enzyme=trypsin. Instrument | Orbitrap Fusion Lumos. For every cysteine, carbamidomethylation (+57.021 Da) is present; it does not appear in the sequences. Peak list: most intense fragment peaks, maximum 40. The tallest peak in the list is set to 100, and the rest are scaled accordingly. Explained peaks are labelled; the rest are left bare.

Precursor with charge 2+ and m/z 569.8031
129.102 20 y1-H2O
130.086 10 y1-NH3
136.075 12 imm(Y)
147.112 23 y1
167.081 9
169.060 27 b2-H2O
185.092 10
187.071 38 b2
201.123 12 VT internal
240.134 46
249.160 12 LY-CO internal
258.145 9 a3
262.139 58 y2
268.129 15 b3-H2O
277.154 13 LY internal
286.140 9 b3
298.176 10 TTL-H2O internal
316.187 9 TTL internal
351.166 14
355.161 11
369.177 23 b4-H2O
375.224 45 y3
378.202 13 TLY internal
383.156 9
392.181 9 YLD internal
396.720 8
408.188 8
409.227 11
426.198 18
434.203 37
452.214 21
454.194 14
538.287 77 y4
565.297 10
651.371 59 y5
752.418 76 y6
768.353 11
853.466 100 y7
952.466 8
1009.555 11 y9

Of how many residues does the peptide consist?
Residue count: 10.

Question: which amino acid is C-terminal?
That is lysine (K).

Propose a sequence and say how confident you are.
EGVTTLYLDK
Estimated probability: 99%

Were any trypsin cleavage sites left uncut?
It has none.